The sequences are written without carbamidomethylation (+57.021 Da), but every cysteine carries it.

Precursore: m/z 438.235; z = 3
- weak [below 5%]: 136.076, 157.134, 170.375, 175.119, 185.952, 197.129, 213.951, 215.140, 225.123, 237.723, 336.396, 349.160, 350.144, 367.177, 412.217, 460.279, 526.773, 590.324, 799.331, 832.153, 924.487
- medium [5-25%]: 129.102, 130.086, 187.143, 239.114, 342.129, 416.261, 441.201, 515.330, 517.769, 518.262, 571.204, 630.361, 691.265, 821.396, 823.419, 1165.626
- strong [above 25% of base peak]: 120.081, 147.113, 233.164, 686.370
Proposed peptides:
  FLQTHPEDVVK, 0.99
Elemental formula: C60H93N15O18
Monoisotopic mass: 1311.6823 Da
Matched intensity: 71%
Protein's organism: Trichoplusia ni
Observed mass: 1311.683 Da
Stretches of unproven order: P6-E7, D8-V10
Ions assigned:
ion	m/z
y(1)	147.113
y(4)	460.279
y(6)	686.370
y(7)	823.419
y(7)^2+	412.217
y(8)	924.487
y(9)^2+	526.773
y(10)	1165.626
y(1)-H2O	129.102
y(1)-NH3	130.086
y(9)-H2O^2+	517.769
y(9)-NH3^2+	518.262
a(2)	233.164
int(TH)	239.114
int(PED)	342.129
int(PEDV)	441.201
Imm-F	120.081

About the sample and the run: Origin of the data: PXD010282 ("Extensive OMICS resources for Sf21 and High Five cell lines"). Species in the dataset: Spodoptera frugiperda and Trichoplusia ni. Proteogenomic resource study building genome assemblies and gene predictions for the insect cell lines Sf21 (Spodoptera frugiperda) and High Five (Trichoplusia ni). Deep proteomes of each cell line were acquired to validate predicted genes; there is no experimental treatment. Proteins were subjected to digestion with trypsin. These are deconvoluted peaks, so an ion of higher charge, the precursor included, can appear at its 1+ m/z.